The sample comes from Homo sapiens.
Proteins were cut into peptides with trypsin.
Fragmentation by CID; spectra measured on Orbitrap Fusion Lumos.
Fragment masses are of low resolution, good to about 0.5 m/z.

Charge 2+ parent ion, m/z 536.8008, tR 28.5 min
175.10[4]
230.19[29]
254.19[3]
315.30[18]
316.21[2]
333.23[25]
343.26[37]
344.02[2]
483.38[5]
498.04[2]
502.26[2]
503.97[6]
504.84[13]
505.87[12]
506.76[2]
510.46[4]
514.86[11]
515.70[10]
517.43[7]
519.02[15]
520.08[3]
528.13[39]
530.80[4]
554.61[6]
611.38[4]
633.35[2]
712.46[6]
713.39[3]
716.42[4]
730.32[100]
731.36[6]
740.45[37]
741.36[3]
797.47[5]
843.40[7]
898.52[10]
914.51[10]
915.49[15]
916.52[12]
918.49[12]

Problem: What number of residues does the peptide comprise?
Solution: 8 residues.

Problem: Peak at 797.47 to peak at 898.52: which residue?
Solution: The gap is 101.05, which matches threonine (T), residue mass 101.05.

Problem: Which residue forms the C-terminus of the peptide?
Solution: That is arginine (R).

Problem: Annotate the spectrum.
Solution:
* 175.10 = y1+
* 333.23 = y3+
* 633.35 = y6+
* 730.32 = y7+
* 343.26 = b1+
* 611.38 = b4+
* 740.45 = b5+
* 797.47 = b6+
* 898.52 = b7+
* 502.26 = y5-NH3+
* 315.30 = a1+
* 528.13 = precursor-H2O++
* 731.36 = y7+ isotope
* 741.36 = b5+ isotope

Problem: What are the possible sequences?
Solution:
1. [+229.1629]-LPNGEGTR [0.99]

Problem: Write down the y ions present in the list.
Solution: y1, y3, y6 and y7.